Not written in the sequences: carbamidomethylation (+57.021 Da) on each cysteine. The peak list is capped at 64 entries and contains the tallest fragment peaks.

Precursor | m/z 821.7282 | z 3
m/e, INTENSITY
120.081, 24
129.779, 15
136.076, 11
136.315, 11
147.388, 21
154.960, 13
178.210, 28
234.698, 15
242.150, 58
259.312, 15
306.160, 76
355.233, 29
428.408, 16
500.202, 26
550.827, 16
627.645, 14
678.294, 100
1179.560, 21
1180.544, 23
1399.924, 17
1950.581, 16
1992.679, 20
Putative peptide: LQLIDTTPTGEDPYQLGEADMR
Confidence: low
Observed mass: 2462.163 Da
Identified fragments: 306.160 -> y2, 678.294 -> y6, 1179.560 -> y10, 242.150 -> b2, 355.233 -> b3, 500.202 -> internal PTGED, 136.076 -> Y immonium

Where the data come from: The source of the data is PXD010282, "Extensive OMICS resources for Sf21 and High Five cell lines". Species in the dataset: Spodoptera frugiperda and Trichoplusia ni. Sample conditions: strain: High Five; material: cells; extract: tryptic peptides, high pH reversed-phase prefractionated; method: MaxQuant Andromeda peak list, HCD FTMS. Proteolysis: trypsin. Multiply charged fragments may be listed at their singly charged m/z, since the data were charge-deconvoluted.